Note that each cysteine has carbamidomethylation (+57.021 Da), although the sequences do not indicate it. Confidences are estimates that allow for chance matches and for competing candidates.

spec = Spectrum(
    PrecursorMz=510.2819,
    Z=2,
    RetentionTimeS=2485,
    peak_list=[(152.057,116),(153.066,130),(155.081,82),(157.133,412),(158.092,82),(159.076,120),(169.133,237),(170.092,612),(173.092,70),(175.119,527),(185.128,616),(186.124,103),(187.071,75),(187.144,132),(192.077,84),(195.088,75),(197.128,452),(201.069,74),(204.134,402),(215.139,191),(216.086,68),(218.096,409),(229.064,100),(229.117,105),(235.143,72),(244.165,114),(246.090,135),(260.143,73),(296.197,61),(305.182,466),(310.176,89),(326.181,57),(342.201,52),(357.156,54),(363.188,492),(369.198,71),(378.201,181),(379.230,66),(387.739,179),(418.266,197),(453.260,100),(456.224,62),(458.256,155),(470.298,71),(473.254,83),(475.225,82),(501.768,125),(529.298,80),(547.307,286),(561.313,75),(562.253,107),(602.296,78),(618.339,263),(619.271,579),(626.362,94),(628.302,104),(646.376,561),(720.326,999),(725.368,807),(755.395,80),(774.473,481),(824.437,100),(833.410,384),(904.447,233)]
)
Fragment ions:
204.134 y2 +GK
305.182 y3 +T
418.266 y4 +I
547.307 y5 +E
646.376 y6 +V
774.473 y7 +K
387.739 y7 2+
453.260 y8 2+ +M
246.090 b2 +NM
473.254 b4 +KV
602.296 b5 +E
186.124 y2-H2O
529.298 y5-H2O
379.230 y7-NH3 2+
229.064 b2-NH3
357.156 b3-NH3
456.224 b4-NH3
218.096 a2
501.768 prec-NH3 2+
342.201 int. VEI
470.298 int. KVEI
Assignment: NMKVEITGK
Probability correct: 0.99
Modifications: none
Monoisotopic mass: 1018.5481 Da
Intensity explained: 30%
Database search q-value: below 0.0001
Protein's organism: Ruegeria pomeroyi
Neutral mass: 1018.549 Da
Order taken from the database: G8-K9
Apparently also in the isolation window: IAITGSANDR (2+, m/z 509.27): y1 175.119, b2 185.128, y4 475.225, y5 562.253, y7 720.326, y8 833.410, y9 904.447

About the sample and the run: Species in the dataset: Alteromonas macleodii and Ruegeria pomeroyi DSS-3. Two copiotrophic marine bacteria, Ruegeria pomeroyi DSS-3 and Alteromonas macleodii MIT1002, were grown in batch culture on glucose, acetate, or both at equal carbon equivalents. Growth, uptake, respiration and gene and protein expression were followed through the growth cycle to understand determinants of bacterial growth and carbon use efficiency. Proteomes of biological triplicates were measured by label-free LC-MS/MS. Recorded for this sample: strain: DSS-3; material: cells; medium: glucose + acetate. The digesting enzyme was trypsin. Measured on Orbitrap Fusion.